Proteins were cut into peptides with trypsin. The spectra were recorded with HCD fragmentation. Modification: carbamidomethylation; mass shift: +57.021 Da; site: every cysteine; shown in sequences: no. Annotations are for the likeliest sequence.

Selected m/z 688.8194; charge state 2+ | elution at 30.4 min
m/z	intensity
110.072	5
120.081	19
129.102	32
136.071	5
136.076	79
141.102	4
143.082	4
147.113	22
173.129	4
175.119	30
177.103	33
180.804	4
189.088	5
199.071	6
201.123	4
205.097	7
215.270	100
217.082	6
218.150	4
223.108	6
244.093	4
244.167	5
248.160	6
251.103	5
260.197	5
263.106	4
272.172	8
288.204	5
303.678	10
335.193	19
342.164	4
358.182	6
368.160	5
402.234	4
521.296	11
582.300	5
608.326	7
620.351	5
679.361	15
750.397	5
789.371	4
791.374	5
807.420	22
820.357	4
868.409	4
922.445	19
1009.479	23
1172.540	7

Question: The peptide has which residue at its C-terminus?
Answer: It is lysine (K).

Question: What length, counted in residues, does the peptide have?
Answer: The peptide has 14 residues.

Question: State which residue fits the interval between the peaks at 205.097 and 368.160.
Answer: Observed 163.063, residue mass 163.063, matched to tyrosine (Y).

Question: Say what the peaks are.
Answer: 147.113: y1; 248.160: y2; 335.193: y3; 521.296: y5; 608.326: y6; 679.361: y7; 750.397: y8; 807.420: y9; 922.445: y10; 1009.479: y11; 1172.540: y12; 205.097: b2; 368.160: b3; 129.102: y1-H2O; 177.103: a2; 143.082: internal AA; 189.088: internal ST; 223.108: internal YS-CO; 244.093: internal N[+0.9840]GA; 251.103: internal YS; 120.081: imm(F); 136.076: imm(Y)

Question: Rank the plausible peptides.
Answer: GFYSN[+0.9840]GAASSVSTK
Confidence: firm

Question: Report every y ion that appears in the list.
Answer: y1, y2, y3, y5, y6, y7, y8, y9, y10, y11 and y12.